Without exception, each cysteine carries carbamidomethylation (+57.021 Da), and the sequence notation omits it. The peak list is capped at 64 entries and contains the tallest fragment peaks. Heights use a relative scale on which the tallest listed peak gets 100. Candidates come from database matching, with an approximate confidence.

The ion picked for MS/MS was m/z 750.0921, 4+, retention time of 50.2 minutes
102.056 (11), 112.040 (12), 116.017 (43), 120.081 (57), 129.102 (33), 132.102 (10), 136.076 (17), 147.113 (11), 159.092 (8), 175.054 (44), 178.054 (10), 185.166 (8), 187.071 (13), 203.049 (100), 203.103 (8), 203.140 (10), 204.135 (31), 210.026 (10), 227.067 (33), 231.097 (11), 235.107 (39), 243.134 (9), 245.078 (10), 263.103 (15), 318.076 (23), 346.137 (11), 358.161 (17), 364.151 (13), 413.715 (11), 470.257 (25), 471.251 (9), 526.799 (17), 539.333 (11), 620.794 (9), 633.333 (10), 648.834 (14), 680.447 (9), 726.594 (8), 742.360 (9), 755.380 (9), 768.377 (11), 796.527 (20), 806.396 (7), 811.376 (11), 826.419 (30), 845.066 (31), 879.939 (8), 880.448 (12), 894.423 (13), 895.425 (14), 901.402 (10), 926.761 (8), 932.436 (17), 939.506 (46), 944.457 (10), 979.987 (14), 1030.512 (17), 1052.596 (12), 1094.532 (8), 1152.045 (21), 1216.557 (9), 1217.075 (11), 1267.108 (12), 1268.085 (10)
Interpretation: [Acetyl]-CDFTEDQTAEFKEAFQLFDRTGDGK (confidence 99%)
Formula: C130H189N33O47S
Bond coverage: 16 of 24
Source protein: Myosin light polypeptide 6 (MYL6, P60660)
Residues: 2-26
Organism: Homo sapiens
Measured neutral mass: 2996.339 Da
Order not shown by the fragments: E13-L17, F18-D19, R20-D23
Matched peaks:
b1: 203.049
imm F: 120.081
a1: 175.054
int DF-CO: 235.107
int ED-H2O: 227.067
y1-H2O: 129.102
y22 3+: 845.066
y2: 204.135
b2: 318.076
y20 2+: 1152.045
y18 2+: 1030.512
y24 3+: 932.436
int DF: 263.103
y17 2+: 979.987
y8: 895.425
int DFT: 364.151
y15 2+ isotope: 880.448
y22 2+: 1267.108
int TE: 231.097
imm E: 102.056
y21 3+: 811.376
y1: 147.113
y20 3+: 768.377
y16 2+: 944.457
y6: 633.333
int ED: 245.078
y21 2+: 1216.557
y13 2+: 742.360
y19 2+: 1094.532
y15 2+: 879.939
int TE-CO: 203.103
y14 2+: 806.396

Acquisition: Organism(s): Homo sapiens. Sample details: strain: HUVEC; material: endothelial cell lysate immunoprecipitate; treatment: untreated; time: 0 min; method: nanoLC-MS/MS Q Exactive, label-free DDA. Protein digestion was performed with trypsin. How were the ions fragmented? By HCD.